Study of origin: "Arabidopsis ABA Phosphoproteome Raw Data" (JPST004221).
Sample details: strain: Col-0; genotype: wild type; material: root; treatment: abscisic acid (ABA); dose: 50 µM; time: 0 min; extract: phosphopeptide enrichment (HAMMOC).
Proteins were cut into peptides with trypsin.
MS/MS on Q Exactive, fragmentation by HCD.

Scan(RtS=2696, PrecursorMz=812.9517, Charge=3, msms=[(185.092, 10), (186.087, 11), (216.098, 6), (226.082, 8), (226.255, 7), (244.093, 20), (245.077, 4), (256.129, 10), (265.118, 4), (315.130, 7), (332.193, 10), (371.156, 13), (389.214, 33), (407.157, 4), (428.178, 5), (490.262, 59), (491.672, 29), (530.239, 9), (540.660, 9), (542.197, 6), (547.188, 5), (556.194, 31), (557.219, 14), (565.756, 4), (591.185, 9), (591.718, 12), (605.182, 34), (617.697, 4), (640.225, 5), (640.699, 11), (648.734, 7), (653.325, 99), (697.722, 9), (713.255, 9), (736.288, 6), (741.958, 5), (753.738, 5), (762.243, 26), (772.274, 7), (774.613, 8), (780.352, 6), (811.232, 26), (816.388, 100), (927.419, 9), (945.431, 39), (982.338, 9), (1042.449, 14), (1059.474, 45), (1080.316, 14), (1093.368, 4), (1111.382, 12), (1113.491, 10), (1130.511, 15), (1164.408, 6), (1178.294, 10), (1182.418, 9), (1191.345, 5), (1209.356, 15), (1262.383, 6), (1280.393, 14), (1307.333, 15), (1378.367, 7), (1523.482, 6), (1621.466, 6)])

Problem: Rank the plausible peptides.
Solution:
* SPADGEGS(ph)DS(ph)DEANEYYTGGQK, firm

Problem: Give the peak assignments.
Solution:
185.092 b(2)
186.087 int(AN)
216.098 int(TGG)
226.082 int(NE-H2O)
244.093 int(NE)
245.077 int(DE)
256.129 b(3)
265.118 int(YT)
315.130 int(EAN)
332.193 y(3)
371.156 b(4)
389.214 y(4)
407.157 int(NEY)
428.178 b(5)
490.262 y(5)
530.239 y(9) 2+
557.219 b(6)
565.756 y(10) 2+
653.325 y(6)
816.388 y(7)
927.419 y(8)-H2O
945.431 y(8)
1042.449 y(9)-NH3
1059.474 y(9)
1080.316 b(11)-H3PO4
1113.491 y(10)-NH3
1130.511 y(10)
1178.294 b(11)
1209.356 b(12)-H3PO4
1280.393 b(13)-H3PO4
1307.333 b(12)
1378.367 b(13)
1523.482 b(15)-H3PO4
1621.466 b(15)

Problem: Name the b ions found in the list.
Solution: b2, b3, b4, b5, b6, b11, b12, b13 and b15.

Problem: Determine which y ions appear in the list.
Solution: y3, y4, y5, y6, y7, y8, y9 and y10.

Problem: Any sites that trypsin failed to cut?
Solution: None.

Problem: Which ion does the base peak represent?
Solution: The m/z 816.388 peak is y(7), meaning the last 7 residues (YYTGGQK), charge 1+.